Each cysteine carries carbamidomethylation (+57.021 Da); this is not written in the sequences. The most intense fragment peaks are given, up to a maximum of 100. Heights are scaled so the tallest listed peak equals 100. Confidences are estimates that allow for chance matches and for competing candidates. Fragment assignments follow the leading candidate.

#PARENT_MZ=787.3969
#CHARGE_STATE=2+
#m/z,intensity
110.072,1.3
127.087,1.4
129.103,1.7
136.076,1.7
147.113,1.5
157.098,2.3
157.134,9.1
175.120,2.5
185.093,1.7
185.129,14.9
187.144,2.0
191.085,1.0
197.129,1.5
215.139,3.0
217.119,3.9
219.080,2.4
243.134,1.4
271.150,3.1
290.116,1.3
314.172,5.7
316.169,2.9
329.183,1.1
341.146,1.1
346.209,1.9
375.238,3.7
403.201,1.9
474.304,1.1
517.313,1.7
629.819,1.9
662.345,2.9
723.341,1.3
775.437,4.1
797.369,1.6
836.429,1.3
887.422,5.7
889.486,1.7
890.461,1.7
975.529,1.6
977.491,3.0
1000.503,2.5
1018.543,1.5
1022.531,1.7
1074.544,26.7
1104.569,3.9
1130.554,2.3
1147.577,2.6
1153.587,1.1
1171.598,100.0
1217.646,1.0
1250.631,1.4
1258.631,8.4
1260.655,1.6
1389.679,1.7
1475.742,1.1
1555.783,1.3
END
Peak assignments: y1 = 175.120, y3 = 375.238, y6 = 662.345, y7 = 775.437, y8 = 890.461, y9 = 977.491, y10 = 1074.544, y11 = 1171.598, y12 = 1258.631, y12 2+ = 629.819, y13 = 1389.679, b2 = 185.129, b3 = 316.169, b4 = 403.201, y11-H2O = 1153.587, a2 = 157.134, internal SP-CO = 157.098, internal SP = 185.093, internal LT-CO = 187.144, internal MS-CO = 191.085, internal LT-H2O = 197.129, internal LT = 215.139, internal MS = 219.080, internal AMS = 290.116
Best hit: IAMSPPSDLTADSIR [0.99]
Formula: C66H112N18O24S
Theoretical neutral mass: 1572.7818 Da
Intensity explained: 76%
Backbone bonds with an ion: 10 of 14
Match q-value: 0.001
Peptide ends: one end was not made by the enzyme

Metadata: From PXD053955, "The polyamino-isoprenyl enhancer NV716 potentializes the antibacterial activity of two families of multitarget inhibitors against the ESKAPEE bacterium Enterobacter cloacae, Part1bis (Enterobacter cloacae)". The sample was sourced from Enterobacter cloacae. Conditions of this sample: strain: ATCC 23355; material: cell lysate; extract: streptavidin enrichment of click-labelled proteins. The proteins had been digested by trypsin. Run on Q Exactive Plus. The software merged each recognised isotope cluster into one peak at charge 1.